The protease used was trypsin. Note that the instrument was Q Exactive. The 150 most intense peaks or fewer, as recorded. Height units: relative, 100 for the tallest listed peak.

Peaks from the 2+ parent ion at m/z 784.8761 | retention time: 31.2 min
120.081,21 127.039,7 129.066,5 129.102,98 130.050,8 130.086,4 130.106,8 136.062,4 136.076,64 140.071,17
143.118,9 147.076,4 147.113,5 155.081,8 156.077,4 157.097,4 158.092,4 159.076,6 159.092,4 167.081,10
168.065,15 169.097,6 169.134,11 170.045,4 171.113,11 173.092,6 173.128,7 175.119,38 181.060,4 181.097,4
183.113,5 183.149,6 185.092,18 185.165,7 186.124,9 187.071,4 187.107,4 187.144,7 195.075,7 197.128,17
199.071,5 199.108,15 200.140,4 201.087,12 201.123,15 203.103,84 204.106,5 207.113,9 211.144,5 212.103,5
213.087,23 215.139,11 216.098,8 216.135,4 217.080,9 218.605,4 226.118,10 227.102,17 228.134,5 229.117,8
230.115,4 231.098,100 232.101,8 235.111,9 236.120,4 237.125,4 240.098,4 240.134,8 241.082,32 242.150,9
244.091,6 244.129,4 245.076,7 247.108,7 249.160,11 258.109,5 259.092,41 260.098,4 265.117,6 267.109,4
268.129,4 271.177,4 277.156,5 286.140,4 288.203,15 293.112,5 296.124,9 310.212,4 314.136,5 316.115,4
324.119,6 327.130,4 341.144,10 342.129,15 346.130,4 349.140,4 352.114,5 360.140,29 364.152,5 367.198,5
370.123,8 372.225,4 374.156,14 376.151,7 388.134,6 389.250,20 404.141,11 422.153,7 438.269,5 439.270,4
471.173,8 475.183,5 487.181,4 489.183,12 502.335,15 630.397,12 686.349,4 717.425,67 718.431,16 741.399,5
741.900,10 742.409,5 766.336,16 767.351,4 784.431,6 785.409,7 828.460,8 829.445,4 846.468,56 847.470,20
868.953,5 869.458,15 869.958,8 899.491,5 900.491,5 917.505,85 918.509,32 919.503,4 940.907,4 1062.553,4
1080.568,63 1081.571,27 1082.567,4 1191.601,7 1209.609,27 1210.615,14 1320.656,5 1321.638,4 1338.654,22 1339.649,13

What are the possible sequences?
{"TEEEYAESQLTLR": 0.99}

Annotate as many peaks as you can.
- immonium Y, 136.076
- y1-17, 158.092
- internal AE-28, 173.092
- y1, 175.119
- internal LT-28, 187.144
- internal LT-18, 197.128
- internal ES-18, 199.071
- internal AE, 201.087
- a2, 203.103
- a2 iso1, 204.106
- b2-18, 213.087
- internal LT, 215.139
- internal SQ, 216.098
- internal ES, 217.080
- b2, 231.098
- b2 iso1, 232.101
- internal EE-18, 241.082
- internal QL, 242.150
- internal EE, 259.092
- internal EE iso1, 260.098
- internal EY-28, 265.117
- y2-17, 271.177
- y2, 288.203
- internal EY, 293.112
- b3-18, 342.129
- b3, 360.140
- internal EYA, 364.152
- internal EEE-18, 370.123
- y3-17, 372.225
- internal EEE, 388.134
- y3, 389.250
- internal EEY, 422.153
- b4-18, 471.173
- b4, 489.183
- y4, 502.335
- y5, 630.397
- y6, 717.425
- y6 iso1, 718.431
- y7-18, 828.460
- y7-17, 829.445
- y7, 846.468
- y7 iso1, 847.470
- y8-18, 899.491
- y8-18 iso1, 900.491
- y8, 917.505
- y8 iso1, 918.509
- y9-18, 1062.553
- y9, 1080.568
- y9 iso1, 1081.571
- y9 iso2, 1082.567
- y10-18, 1191.601
- y10, 1209.609
- y10 iso1, 1210.615
- y11-17, 1321.638
- y11, 1338.654
- y11 iso1, 1339.649

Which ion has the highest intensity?
That's b2 at m/z 231.098, in other words the first 2 residues (TE), charge 1+.